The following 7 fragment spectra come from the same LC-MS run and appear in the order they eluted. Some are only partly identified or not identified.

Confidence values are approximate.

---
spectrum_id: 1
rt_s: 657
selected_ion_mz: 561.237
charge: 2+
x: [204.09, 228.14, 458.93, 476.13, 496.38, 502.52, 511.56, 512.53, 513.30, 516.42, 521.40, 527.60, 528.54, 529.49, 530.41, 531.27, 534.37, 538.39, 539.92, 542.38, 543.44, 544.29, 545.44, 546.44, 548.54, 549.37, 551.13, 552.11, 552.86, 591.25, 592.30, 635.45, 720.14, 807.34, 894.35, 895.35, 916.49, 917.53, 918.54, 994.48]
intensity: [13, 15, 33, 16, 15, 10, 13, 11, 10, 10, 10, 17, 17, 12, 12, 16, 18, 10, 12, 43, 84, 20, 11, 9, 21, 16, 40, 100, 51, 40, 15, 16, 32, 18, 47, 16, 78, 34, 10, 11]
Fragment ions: 476.13 y(4), 591.25 y(5), 720.14 y(6), 807.34 y(7), 894.35 y(8), 228.14 b(2), 531.27 b(5), 552.11 precursor-18^2+, 592.30 y(5) 13C, 895.35 y(8) 13C
Interpretation: LNSSEN[Deamidated]GEDR
ID confidence: 98%
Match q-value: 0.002

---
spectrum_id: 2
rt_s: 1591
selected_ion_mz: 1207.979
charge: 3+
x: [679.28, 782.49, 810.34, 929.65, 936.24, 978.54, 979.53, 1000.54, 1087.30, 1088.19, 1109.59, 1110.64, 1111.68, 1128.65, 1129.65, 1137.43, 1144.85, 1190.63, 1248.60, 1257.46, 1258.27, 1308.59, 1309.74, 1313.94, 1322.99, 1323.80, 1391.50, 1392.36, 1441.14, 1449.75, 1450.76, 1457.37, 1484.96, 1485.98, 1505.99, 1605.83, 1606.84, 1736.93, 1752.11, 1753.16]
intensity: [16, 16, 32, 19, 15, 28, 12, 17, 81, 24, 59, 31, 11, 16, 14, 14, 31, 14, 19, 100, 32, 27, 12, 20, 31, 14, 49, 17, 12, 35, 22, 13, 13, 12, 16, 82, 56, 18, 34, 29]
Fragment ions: 782.49 y(7), 929.65 y(8), 1000.54 y(9), 1128.65 y(10), 1484.96 y(14), 1752.11 y(17), 1087.30 y(21)^2+, 1144.85 y(22)^2+, 1257.46 y(24)^2+, 1322.99 y(25)^2+, 1391.50 y(26)^2+, 1441.14 y(27)^2+, 1137.43 y(32)^3+, 978.54 b(9), 1109.59 b(10), 1449.75 b(13), 810.34 b(15)^2+, 1505.99 b(29)^2+, 1313.94 y(25)-18^2+, 936.24 b(17)^2+ or y(18)-18^2+, 979.53 b(9) 13C, 1110.64 b(10) 13C, 1129.65 y(10) 13C, 1450.76 b(13) 13C, 1485.98 y(14) 13C, 1753.16 y(17) 13C
Interpretation: VIGTLEEVHMPQN[Deamidated]GINHPGITALAQAFAVNPLLR
ID confidence: 85%

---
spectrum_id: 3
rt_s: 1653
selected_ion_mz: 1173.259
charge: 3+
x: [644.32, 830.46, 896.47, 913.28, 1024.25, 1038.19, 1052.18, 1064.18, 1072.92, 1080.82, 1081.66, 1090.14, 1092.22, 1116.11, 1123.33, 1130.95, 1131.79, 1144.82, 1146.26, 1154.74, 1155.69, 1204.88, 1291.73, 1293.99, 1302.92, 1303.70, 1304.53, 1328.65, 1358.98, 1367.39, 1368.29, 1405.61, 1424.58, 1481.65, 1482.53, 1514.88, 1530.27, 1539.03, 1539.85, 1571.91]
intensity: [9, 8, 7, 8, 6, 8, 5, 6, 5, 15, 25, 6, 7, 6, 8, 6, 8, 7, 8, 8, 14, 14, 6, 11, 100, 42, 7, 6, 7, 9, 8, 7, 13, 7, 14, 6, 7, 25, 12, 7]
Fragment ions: 1328.65 y(12), 1514.88 y(14), 1571.91 y(15), 1080.82 y(20)^2+, 1130.95 y(21)^2+, 1204.88 y(22)^2+, 1302.92 y(24)^2+, 1367.39 y(25)^2+, 1424.58 y(26)^2+, 1481.65 y(27)^2+, 1539.03 y(28)^2+, 1064.18 y(29)^3+, 913.28 b(8), 896.47 b(8)-17, 1293.99 y(24)-18^2+ or y(24)-17^2+
Interpretation: VLDINDNEPVFTQDVFVGSVEELSAAHTLVMK via the M+1 peak
ID confidence: 70%
Competing matches: VLDINDN[Deamidated]EPVFTQDVFVGSVEELSAAHTLVMK (prob. 10%); VLDINDNEPVFTQ[Deamidated]DVFVGSVEELSAAHTLVMK (prob. 5%)

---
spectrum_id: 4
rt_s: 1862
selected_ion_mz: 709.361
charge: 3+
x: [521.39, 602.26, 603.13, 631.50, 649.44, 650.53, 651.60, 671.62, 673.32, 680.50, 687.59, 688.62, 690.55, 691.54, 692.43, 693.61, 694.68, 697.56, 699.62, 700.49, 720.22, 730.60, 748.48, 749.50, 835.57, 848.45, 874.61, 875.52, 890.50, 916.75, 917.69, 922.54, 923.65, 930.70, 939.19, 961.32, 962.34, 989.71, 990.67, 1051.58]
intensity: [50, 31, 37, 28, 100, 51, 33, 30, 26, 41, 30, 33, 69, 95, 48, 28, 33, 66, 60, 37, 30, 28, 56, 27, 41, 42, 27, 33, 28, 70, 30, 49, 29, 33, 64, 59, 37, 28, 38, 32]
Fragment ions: 521.39 y(4), 649.44 y(5), 748.48 y(6), 835.57 y(7), 922.54 y(8), 1051.58 y(9), 874.61 y(16)^2+, 939.19 y(17)^2+, 848.45 b(8), 602.26 b(11)^2+, 916.75 b(17)^2+, 650.53 y(5) 13C, 749.50 y(6) 13C, 923.65 y(8) 13C
Interpretation: TFEEAAAQLLESSVQNLFK via the M+1 peak
ID confidence: 75%
Competing matches: TFEEAAAQ[Deamidated]LLESSVQNLFK (prob. 10%)
The extra dalton could be deamidation or an isotope peak.

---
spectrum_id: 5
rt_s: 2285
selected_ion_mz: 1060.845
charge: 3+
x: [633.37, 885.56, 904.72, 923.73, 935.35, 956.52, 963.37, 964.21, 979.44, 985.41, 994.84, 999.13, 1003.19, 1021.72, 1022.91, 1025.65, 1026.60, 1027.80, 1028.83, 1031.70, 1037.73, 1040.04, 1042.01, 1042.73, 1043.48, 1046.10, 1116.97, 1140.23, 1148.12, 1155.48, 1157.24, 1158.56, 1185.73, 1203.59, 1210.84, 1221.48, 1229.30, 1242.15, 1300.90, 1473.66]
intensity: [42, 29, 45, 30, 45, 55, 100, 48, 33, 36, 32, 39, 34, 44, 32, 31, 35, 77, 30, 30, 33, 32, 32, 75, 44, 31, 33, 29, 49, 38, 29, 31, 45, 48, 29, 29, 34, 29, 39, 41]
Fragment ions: 1157.24 y(10), 935.35 y(16)^2+, 1027.80 y(18)^2+, 985.41 y(26)^3+, 956.52 b(8), 904.72 b(16)^2+, 1300.90 b(23)^2+, 1221.48 b(11)-18, 1242.15 b(22)-18^2+, 1473.66 b(26)^2+ or b(13)
Interpretation: LLAETHYQLGLAYGYNSQYDEAVAQFSK via the M+1 peak
ID confidence: 35%
Competing matches: LLAETHYQLGLAYGYN[Deamidated]SQYDEAVAQFSK (prob. 20%); LLAETHYQLGLAYGYNSQ[Deamidated]YDEAVAQFSK (prob. 10%); LLAETHYQLGLAYGYNSQYDEAVAQ[Deamidated]FSK (prob. 5%)

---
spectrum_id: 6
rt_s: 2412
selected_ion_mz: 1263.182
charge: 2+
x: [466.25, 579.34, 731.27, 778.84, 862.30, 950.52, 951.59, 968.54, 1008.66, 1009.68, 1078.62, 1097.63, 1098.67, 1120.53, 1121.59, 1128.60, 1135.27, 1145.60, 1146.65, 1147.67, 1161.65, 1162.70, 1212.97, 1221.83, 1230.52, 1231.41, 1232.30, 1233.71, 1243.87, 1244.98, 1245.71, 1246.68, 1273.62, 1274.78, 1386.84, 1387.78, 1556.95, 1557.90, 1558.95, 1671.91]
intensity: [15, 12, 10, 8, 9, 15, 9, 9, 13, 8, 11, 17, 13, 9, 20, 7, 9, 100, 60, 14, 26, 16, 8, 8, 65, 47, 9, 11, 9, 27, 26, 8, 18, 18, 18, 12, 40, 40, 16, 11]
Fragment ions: 731.27 y(7), 862.30 y(8), 1145.60 y(10), 1273.62 y(11), 1386.84 y(12), 1556.95 y(14), 778.84 y(14)^2+, 1671.91 y(15), 968.54 b(9), 1128.60 y(10)-17, 466.25 b(5)-17, 579.34 b(6)-17, 950.52 b(9)-18, 1008.66 b(10)-17, 1120.53 b(11)-18, 1121.59 b(11)-17, 1233.71 b(12)-18, 1009.68 b(10)-17 13C, 1146.65 y(10) 13C, 1274.78 y(11) 13C, 1387.78 y(12) 13C, 1557.90 y(14) 13C
Interpretation: QGALLLEQDGIIKPWMGGEISLR via the M+1 peak
ID confidence: 90%

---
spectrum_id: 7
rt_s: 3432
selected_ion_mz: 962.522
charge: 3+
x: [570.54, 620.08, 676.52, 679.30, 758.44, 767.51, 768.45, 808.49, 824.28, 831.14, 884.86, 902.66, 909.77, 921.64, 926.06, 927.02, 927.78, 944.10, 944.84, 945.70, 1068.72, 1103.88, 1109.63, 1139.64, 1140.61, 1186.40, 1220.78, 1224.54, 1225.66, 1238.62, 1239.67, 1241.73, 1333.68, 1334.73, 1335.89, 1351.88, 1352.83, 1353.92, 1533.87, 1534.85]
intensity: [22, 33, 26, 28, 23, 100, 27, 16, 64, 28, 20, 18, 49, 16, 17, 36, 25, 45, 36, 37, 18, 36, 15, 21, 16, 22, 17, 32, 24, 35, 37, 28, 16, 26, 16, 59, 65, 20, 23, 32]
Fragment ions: 679.30 y(5), 921.64 y(7), 1109.63 y(9), 1224.54 y(10), 1533.87 y(13), 767.51 y(13)^2+, 824.28 y(14)^2+, 1068.72 b(11), 1139.64 b(12), 570.54 b(12)^2+, 1238.62 b(13), 620.08 b(13)^2+, 1351.88 b(14), 676.52 b(14)^2+, 831.14 b(17)^2+, 1103.88 b(22)^2+, 1241.73 b(24)^2+, 758.44 y(13)-18^2+, 808.49 b(8)-17, 1333.68 b(14)-18, 1334.73 b(14)-17, 1140.61 b(12) 13C, 1225.66 y(10) 13C, 1335.89 b(14)-17 13C
Interpretation: QILGQLDGGSVAVLPVIDSTNQYLLDR via the M+1 peak
ID confidence: 90%

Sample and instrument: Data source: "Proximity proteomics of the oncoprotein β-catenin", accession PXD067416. Source organism: Homo sapiens. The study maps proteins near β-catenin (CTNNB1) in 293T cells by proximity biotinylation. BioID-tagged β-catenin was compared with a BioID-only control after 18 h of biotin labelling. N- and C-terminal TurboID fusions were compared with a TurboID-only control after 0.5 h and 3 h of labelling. Sample conditions: strain: HEK293T; material: cells, streptavidin pull-down of biotinylated proteins; treatment: biotin; dose: 50 µM biotin; time: 18 h biotin labelling; medium: DMEM with 10% fetal bovine serum. Cleavage enzyme: trypsin. Spectra were acquired by CID fragmentation; the instrument was LTQ Orbitrap Velos. The fragment scans are low resolution (about ±0.5 m/z).